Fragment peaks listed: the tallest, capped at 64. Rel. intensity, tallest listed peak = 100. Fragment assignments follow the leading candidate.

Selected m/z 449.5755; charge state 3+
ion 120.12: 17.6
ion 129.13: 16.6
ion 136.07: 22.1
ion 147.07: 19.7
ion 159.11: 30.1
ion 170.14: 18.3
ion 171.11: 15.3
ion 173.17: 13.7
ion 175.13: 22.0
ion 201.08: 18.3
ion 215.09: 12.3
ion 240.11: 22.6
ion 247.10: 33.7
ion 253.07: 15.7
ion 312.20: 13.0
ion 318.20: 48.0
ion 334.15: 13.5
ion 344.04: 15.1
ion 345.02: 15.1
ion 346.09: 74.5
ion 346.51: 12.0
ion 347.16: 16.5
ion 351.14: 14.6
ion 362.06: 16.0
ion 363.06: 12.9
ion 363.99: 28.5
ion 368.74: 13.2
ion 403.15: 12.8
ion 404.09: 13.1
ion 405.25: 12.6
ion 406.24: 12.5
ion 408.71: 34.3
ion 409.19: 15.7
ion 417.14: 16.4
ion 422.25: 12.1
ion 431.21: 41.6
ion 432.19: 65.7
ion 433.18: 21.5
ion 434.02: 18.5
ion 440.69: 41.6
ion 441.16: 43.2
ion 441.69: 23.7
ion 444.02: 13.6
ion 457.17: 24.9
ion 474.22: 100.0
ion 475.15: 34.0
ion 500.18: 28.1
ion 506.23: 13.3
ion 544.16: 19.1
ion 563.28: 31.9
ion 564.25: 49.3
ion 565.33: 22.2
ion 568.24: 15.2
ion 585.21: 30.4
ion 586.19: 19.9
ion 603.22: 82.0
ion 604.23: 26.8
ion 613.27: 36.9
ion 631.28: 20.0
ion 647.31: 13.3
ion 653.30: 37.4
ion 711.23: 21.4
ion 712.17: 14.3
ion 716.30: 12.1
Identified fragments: 175.13 is y1, 346.09 is y3, 474.22 is y4, 603.22 is y5, 716.30 is y6, 318.20 is b3, 431.21 is b4, 631.28 is b6, 457.17 is y4-NH3, 201.08 is b2-H2O, 475.15 is y4 iso1, 604.23 is y5 iso1
Candidate peptides:
#1 M[+15.9949]AVILSLEQGNR	99%
Modifications: oxidation on M1
Calculated mass: 1345.7024 Da
Precursor error: +1.7 ppm
Explained intensity: 31%
Bond coverage: 7 of 11

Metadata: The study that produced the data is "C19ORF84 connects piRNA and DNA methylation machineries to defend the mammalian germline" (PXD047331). Species sampled: Mus musculus. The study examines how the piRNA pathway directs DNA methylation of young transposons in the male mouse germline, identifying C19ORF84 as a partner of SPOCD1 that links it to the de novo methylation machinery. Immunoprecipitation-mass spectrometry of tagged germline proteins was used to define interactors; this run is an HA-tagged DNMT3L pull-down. Enzymatic digestion was performed using trypsin. The mass spectrometer used was Orbitrap Fusion Lumos, with HCD as the fragmentation method. Fragment m/z values are accurate only to about 0.5.